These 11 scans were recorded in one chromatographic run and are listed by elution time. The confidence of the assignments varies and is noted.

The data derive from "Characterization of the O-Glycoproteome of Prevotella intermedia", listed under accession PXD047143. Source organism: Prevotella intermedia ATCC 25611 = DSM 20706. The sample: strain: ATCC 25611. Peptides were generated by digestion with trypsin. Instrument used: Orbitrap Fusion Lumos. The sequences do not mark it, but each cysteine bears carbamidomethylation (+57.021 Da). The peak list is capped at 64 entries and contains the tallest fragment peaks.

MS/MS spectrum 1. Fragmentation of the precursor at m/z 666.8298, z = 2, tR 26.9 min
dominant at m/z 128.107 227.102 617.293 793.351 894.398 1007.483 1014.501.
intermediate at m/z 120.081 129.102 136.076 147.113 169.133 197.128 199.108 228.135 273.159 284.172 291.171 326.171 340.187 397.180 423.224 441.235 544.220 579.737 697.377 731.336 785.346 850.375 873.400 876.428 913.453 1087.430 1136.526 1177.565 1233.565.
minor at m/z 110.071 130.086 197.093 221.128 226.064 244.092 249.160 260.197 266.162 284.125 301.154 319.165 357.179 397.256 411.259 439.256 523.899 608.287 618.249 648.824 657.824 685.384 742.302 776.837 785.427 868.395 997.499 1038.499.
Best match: VPEITP[+15.9949]TQEM[+15.9949]R (confidence 0.50)
Measured neutral mass: 1331.645 Da
Assigned peaks:
a2 169.133
b2 197.128
b3 326.171
int. PEI 340.187
y6^2 397.180
a4 411.259
b4 439.256
int. PEIT 441.235
y10-H2O^2 608.287
y10^2 617.293
precursor-H2O^2 657.824
y6 793.351
y7 894.398
y8 1007.483
y9 1136.526

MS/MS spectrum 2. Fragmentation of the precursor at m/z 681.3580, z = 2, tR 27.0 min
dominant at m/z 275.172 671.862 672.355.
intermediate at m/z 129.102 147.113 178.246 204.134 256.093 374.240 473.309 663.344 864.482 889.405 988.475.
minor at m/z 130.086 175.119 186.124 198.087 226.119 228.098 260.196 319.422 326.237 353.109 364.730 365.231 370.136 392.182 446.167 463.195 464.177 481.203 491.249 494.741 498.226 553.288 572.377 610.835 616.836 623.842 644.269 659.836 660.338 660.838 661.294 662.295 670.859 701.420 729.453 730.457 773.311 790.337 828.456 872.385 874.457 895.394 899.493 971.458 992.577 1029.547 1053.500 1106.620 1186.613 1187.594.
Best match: [+26.0157]-DNNKYEVVVAGK (confidence 0.80)
Measured neutral mass: 1360.701 Da
Assigned peaks:
y1-H2O 129.102
y1-NH3 130.086
y1 147.113
y2-H2O 186.124
y2 204.134
a2 228.098
b2 256.093
y3 275.172
b3-NH3 353.109
b3 370.136
y4 374.240
int. YEV 392.182
y5 473.309
b4-NH3 481.203
int. YEVV 491.249
b8^2 494.741
b4 498.226
y6 572.377
y11^2 610.835
b5-NH3 644.269
b5 661.294
precursor-H2O^2 672.355
y7 701.420
b6-NH3 773.311
b6 790.337
y8 864.482
b7-NH3 872.385
b7 889.405
b8 988.475
y9 992.577
y10 1106.620

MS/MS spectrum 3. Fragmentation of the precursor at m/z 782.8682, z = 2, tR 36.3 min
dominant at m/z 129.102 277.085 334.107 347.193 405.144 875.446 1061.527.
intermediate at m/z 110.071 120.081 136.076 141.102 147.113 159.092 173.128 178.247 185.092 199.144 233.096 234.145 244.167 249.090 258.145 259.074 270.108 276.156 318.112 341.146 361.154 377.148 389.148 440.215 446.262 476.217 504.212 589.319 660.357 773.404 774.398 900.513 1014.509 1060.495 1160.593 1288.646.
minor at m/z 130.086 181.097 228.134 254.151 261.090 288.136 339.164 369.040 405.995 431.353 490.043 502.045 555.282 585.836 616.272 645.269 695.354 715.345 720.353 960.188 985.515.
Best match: M[+15.9949]EGAVWTNAE[+14.0157]VAEK (confidence 0.90)
PTMs: oxidation on M1 and methylation on E10
Share of listed intensity explained: 68%
Measured neutral mass: 1563.722 Da
Assigned peaks:
y1-H2O 129.102
y1-NH3 130.086
y1 147.113
imm W 159.092
int. GAV 228.134
a2 249.090
y2-H2O 258.145
b2-H2O 259.074
b3-CH4SO 270.108
y2 276.156
b2 277.085
int. WT 288.136
b3 334.107
b4-CH4SO 341.146
y3 347.193
a4 377.148
b4 405.144
b5-CH4SO 440.215
y4 446.262
a5 476.217
b5 504.212
y5 589.319
y6 660.357
y7 774.398
y8 875.446
y9 1061.527
y10 1160.593
y12 1288.646

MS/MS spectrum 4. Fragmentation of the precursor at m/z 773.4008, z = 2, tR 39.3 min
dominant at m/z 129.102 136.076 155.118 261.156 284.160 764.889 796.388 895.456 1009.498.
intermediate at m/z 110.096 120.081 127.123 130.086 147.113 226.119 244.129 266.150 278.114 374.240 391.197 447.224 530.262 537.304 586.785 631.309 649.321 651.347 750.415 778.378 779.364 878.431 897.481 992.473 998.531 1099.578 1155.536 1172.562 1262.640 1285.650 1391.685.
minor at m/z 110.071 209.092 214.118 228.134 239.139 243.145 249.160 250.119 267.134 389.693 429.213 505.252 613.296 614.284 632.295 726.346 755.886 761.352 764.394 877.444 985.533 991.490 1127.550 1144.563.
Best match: [+26.0157]-KEYTTFVNYINK (confidence 0.90)
PTMs: an acetaldehyde adduct on the N-terminus
Share of listed intensity explained: 91%
Measured neutral mass: 1544.787 Da
Assigned peaks:
imm F 120.081
a1 127.123
y1-H2O 129.102
y1-NH3 130.086
imm Y 136.076
y1 147.113
b1 155.118
int. VN 214.118
int. IN 228.134
y2-H2O 243.145
y2-NH3 244.129
int. NY-CO 250.119
y2 261.156
b2-H2O 266.150
b2-NH3 267.134
int. NY 278.114
b2 284.160
y3 374.240
b6-H2O^2 389.693
int. NYI 391.197
b3-H2O 429.213
b3 447.224
b8^2 505.252
b4-H2O 530.262
y4 537.304
b9^2 586.785
b5-H2O 631.309
b5-NH3 632.295
b5 649.321
y5 651.347
y6 750.415
precursor-H2O^2 764.394
precursor-NH3^2 764.889
b6-H2O 778.378
b6-NH3 779.364
b6 796.388
b7-H2O 877.444
b7-NH3 878.431
b7 895.456
y7 897.481
b8-H2O 991.490
b8-NH3 992.473
y8 998.531
b8 1009.498
y9 1099.578
a9 1144.563
b9-NH3 1155.536
b9 1172.562
y10 1262.640
b10 1285.650
y11 1391.685

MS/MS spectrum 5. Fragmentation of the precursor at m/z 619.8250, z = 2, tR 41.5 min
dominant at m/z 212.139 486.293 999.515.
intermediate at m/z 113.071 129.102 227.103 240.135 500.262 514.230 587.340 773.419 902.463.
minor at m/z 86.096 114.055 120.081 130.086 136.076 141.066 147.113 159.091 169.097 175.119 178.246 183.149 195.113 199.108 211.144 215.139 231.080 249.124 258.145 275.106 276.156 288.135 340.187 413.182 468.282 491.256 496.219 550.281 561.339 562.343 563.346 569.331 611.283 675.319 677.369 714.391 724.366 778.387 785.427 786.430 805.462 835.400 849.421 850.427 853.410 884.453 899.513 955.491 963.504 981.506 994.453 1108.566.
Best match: [+26.0157]-NVPEWTPIEK (confidence 0.85)
PTMs: an acetaldehyde adduct on the N-terminus
Share of listed intensity explained: 84%
Measured neutral mass: 1237.635 Da
Assigned peaks:
imm L/I 86.096
a1 113.071
y1-H2O 129.102
y1-NH3 130.086
b1 141.066
y1 147.113
imm W 159.091
int. PI-CO 183.149
int. TP 199.108
int. PI 211.144
a2 212.139
int. PE 227.103
b2 240.135
y2-H2O 258.145
y2 276.156
int. WT 288.135
int. PIE 340.187
int. PEW 413.182
y4-H2O 468.282
y4 486.293
y8-H2O^2 491.256
y8^2 500.262
int. PEWT 514.230
y5-H2O 569.331
y5 587.340
int. PEWTP 611.283
int. PEWTPI 724.366
y6 773.419
y7-H2O 884.453
y7 902.463
y8-H2O 981.506
y8 999.515

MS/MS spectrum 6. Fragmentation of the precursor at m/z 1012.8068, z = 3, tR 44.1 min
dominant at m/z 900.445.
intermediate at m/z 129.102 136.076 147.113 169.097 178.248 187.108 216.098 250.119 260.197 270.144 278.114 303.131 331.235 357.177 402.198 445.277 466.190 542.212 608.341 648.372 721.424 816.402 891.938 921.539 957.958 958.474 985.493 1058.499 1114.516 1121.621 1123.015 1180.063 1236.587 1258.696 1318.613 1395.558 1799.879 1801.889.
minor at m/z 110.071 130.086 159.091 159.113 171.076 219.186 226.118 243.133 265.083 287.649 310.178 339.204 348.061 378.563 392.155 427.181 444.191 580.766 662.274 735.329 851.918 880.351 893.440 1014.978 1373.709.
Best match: VSTNYNIESNDPAE[+14.0157]DDHAETVLYNALK (confidence 0.70) or VSTNYNIESNDPAED[+14.0157]DHAETVLYNALK (confidence 0.20)
The peaks do not settle the modification site.
Measured neutral mass: 3035.399 Da
Assigned peaks for the leading candidate:
imm H 110.071
y1-H2O 129.102
y1-NH3 130.086
imm Y 136.076
y1 147.113
a2 159.113
b2-H2O 169.097
b2 187.108
int. TN 216.098
int. IE 243.133
int. NY-CO 250.119
y2 260.197
b3-H2O 270.144
int. NY 278.114
int. STN 303.131
y3 331.235
int. NIE 357.177
int. NYN 392.155
b4 402.198
int. DPAE[+14.0157] 427.181
y4 445.277
int. STNY 466.190
int. PAE[+14.0157]DD 542.212
y5 608.341
b6-NH3 662.274
y6 721.424
y14^2 816.402
y15^2 851.918
y16-NH3^2 891.938
y16^2 900.445
y8 921.539
y17^2 957.958
y18^2 1014.978
y19^2 1058.499
y10 1121.621
y20^2 1123.015
y22^2 1236.587
y12 1373.709
y16 1799.879

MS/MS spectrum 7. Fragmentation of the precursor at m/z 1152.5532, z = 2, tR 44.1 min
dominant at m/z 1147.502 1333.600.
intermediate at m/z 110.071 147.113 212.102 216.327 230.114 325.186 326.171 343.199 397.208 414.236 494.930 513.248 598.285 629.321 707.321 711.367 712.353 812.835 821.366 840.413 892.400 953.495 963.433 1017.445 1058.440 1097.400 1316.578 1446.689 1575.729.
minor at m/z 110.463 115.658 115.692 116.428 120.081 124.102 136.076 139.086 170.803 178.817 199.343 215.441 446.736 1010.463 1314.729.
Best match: QTLASDIEIPAW[+15.9949]AANSQSEEK (confidence 0.70)
Measured neutral mass: 2303.092 Da
Assigned peaks:
y1 147.113
b2-H2O 212.102
b2 230.114
b3-H2O 325.186
b3-NH3 326.171
b3 343.199
b4-NH3 397.208
b4 414.236
int. PAW[+15.9949]AA 513.248
b6-H2O 598.285
y6 707.321
b7-H2O 711.367
b7-NH3 712.353
y7 821.366
b8-H2O 840.413
y8 892.400
b9-H2O 953.495
y9 963.433
y10-H2O 1147.502
y12-NH3 1316.578
y12 1333.600
y13 1446.689
y14 1575.729

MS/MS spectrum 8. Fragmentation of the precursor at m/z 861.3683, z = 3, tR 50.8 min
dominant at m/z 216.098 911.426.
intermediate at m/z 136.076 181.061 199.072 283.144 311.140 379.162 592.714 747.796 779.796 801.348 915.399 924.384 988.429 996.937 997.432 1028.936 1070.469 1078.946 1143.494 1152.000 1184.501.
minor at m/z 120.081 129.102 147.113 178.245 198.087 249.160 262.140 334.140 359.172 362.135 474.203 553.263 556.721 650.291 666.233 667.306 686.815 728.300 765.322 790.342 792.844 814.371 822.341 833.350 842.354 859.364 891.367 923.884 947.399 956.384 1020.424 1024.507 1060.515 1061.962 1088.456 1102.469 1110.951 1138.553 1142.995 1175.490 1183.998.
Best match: SQYFYIDNDM[+15.9949]INIPFNYQDK + a potassium ion in place of a proton (+37.956 Da) (site open) (confidence 0.90)
Measured neutral mass: 2581.083 Da
Assigned peaks:
imm F 120.081
y1-H2O 129.102
imm Y 136.076
y1 147.113
b2-H2O 198.087
b2-NH3 199.072
b2 216.098
y2 262.140
int. YF-CO 283.144
int. YF 311.140
int. PFN 359.172
b3-NH3 362.135
b3 379.162
int. YFY 474.203
y4 553.263
int. PFNYQ 650.291
y5 667.306
int. PFNYQD 765.322
y13-CH4SO^2 801.348
y6 814.371
y13^2 833.350
y7 911.426
y15^2 947.399
y16-CH4SO^2 996.937
y16-CH4SO^2 iso1 997.432
y16-NH3^2 1020.424
y8 1024.507
y16^2 1028.936
y17-CH4SO^2 1070.469
y17^2 1102.469
y9 1138.553
y18-CH4SO^2 1152.000
y18-NH3^2 1175.490
y18^2 1183.998
y18^2 iso1 1184.501

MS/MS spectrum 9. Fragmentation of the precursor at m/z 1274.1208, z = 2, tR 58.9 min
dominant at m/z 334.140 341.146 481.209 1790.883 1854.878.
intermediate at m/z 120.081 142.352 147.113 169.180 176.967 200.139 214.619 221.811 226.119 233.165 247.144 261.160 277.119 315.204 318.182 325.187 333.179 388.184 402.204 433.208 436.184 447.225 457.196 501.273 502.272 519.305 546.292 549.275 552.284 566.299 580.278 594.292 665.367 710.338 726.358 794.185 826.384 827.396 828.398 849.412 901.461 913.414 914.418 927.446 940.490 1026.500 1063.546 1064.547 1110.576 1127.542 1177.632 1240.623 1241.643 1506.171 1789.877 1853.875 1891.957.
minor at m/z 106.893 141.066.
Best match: LFGEFVPGADSWLTLSVM[+15.9949]NTSMK via the M+1 peak (confidence 0.98)
PTMs: oxidation on M18
Share of listed intensity explained: 59%
Measured neutral mass: 2546.227 Da (M+1 peak)
Assigned peaks:
imm F 120.081
y1 147.113
int. PGA 226.119
a2 233.165
b2 261.160
b3 318.182
int. VPGA 325.187
int. FGE 334.140
int. PGAD 341.146
int. GEFV 433.208
b4 447.225
int. FGEF 481.209
a5 566.299
y5 580.278
b5 594.292
y7 826.384
y8-CH4SO 849.412
y8 913.414
y8 iso1 914.418
y17^2 927.446
y9 1026.500
y10-CH4SO 1063.546
y10-CH4SO iso1 1064.547
y10 1127.542
y11 1240.623
y17-CH4SO 1789.877
y17-CH4SO iso1 1790.883
y17 1853.875
y17 iso1 1854.878

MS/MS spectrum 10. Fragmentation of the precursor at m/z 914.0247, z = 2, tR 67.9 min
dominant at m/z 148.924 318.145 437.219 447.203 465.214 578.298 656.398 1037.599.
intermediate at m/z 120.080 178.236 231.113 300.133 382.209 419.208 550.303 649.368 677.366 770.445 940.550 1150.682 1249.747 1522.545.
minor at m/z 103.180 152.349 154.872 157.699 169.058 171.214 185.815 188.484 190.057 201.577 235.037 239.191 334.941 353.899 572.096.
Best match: [+26.0157]-FGSFIVLPGINPGLLEK (confidence 0.90)
PTMs: an acetaldehyde adduct on the N-terminus
Share of listed intensity explained: 74%
Measured neutral mass: 1826.035 Da
Assigned peaks:
imm F 120.080
b2 231.113
b3-H2O 300.133
b3 318.145
int. PGIN 382.209
a4 437.219
b4-H2O 447.203
b4 465.214
a5 550.303
b5 578.298
a6 649.368
y6 656.398
b6 677.366
y7 770.445
y9 940.550
y10 1037.599
y11 1150.682
y12 1249.747

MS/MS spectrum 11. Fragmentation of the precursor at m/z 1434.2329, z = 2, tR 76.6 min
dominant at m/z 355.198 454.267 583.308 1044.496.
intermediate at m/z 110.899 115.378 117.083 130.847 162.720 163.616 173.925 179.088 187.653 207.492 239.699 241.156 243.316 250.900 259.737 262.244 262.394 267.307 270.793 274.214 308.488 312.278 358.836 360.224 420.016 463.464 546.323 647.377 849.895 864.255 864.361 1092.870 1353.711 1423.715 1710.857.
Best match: [+26.0157]-TLNVEGFQELSSLAAMFNELTSVNVK (confidence 0.40)
Measured neutral mass: 2866.451 Da
Assigned peaks:
b2 241.156
b3 355.198
y3 360.224
b4 454.267
y5 546.323
b5 583.308
y6 647.377
b9 1044.496
y13 1423.715
y16 1710.857